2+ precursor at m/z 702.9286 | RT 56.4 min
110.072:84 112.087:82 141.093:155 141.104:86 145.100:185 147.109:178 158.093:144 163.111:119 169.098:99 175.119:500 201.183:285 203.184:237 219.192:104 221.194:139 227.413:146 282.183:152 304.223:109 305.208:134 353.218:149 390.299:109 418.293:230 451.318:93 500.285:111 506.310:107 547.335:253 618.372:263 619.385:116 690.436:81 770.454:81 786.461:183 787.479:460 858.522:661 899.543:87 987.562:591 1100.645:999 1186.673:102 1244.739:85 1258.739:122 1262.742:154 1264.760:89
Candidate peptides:
#1 [iTRAQ8plex]-IEAPALAFLR [99%]
Modified residues: an iTRAQ 8-plex tag on the N-terminus
Elemental formula: C59[13C]7H109N16[15N]O16
Explained intensity: 53%
Backbone bonds with an ion: 7 of 9
Observed mass: 1403.843 Da
Fragment assignments: 175.119 is y1 | 506.310 is y4 | 619.385 is y5 | 690.436 is y6 | 787.479 is y7 | 858.522 is y8 | 987.562 is y9 | 418.293 is b1 | 547.335 is b2 | 618.372 is b3 | 786.461 is b5 | 899.543 is b6 | 158.093 is y1-NH3 | 770.454 is y7-NH3 | 390.299 is a1 | 169.098 is internal-AP | 353.218 is internal-APAL | 500.285 is internal-PALAF | 112.087 is immonium R-NH3

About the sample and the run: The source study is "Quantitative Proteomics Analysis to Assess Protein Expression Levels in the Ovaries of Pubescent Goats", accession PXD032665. Sample from Capra hircus. Recorded for this sample: strain: Anhui white goat; material: ovary; itraq mix: prepubertal and pubertal ovaries. The peptides result from digestion with trypsin. Measurements were performed with Q Exactive HF as the instrument.